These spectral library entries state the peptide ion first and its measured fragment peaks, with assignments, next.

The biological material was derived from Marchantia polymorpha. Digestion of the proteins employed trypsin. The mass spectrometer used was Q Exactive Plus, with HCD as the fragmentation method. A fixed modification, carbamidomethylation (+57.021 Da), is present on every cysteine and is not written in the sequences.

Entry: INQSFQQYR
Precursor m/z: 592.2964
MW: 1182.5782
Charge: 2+
Peak m/z	int	label
828.397	1000	y6+
956.456	811	y7+
129.102	670
741.365	521	y5+
228.134	466	b2+
175.119	397	y1+
594.297	357	y4+
1070.503	353	y8+
338.183	341	y2+
101.071	317	imm(Q)
243.109	274	NQ internal
466.241	244	y3+
469.729	230	y7-H2O++
211.108	192	b2-NH3+
147.113	175
939.437	174	y7-NH3+
518.232	166
120.081	165	imm(F)
136.076	165	imm(Y)
1081.458	152
130.086	146
183.113	144
132.077	140
110.072	129
356.192	123	b3+
157.133	122
577.274	119	y4-NH3+
242.186	115
728.347	115
200.139	110	a2+
226.081	106
1071.490	106
143.118	105
355.070	88
408.186	86
510.216	80
158.092	80	y1-NH3+
1053.491	79
171.113	78
526.267	75
938.440	74	y7-H2O+
363.166	73	QSF internal
426.199	69	b4-NH3+
245.161	68
724.349	65
1036.433	65
244.167	64
909.411	64
339.166	59	b3-NH3+
474.714	59
519.264	57
330.140	56	NQS internal
198.087	55	QS-H2O internal
214.118	55
1064.454	55
976.505	55
141.102	55
868.431	54
483.724	54
295.104	52
216.096	50	QS internal
811.372	50	y6-NH3+
169.098	49
159.112	49
How sure: very strong

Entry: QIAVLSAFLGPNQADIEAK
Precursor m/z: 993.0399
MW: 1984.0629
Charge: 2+
Peak m/z	int	label
1042.514	1000	y10+
313.186	400	b3+
1460.734	363	y14+
985.492	360	y9+
1155.597	347	y11+
1302.667	321	y12+
412.254	282	b4+
214.154	253	a2+
242.149	247	b2+
1573.820	235	y15+
395.227	220	b4-NH3+
1373.704	194	y13+
367.233	163
830.475	128	b8+
394.244	121	b4-H2O+
508.311	113	b5-NH3+
295.176	112	b3-H2O+
218.149	103	y2+
525.339	100	b5+
552.313	91
284.196	83	IAV internal
646.341	83	y6+
460.275	83	y4+
575.303	81	y5+
296.158	81	b3-NH3+
453.244	80
648.369	78
665.398	78	b7-H2O+
984.031	76	precursor-H2O++
347.192	73	y3+
197.128	72
329.181	69	y3-H2O+
812.465	69	b8-H2O+
1672.882	60	y16+
696.327	59
683.407	59	b7+
1743.924	58	y17+
813.458	58
147.113	56	y1+
717.393	56
115.836	53
577.334	52
943.568	51
384.261	50	a4+
129.102	47	y1-H2O+
136.075	45
382.207	45	LGPN internal
925.550	44	b9-H2O+
583.246	44
101.071	43	a1+
497.346	41	a5+
526.223	40	PNQAD internal
594.361	40	b6-H2O+
825.369	39
612.368	38	b6+
366.250	38
507.330	37	b5-H2O+
570.326	37
196.144	37
774.395	36	y7+
120.080	36	imm(F)
1025.498	35
666.390	34
480.318	34
How sure: very strong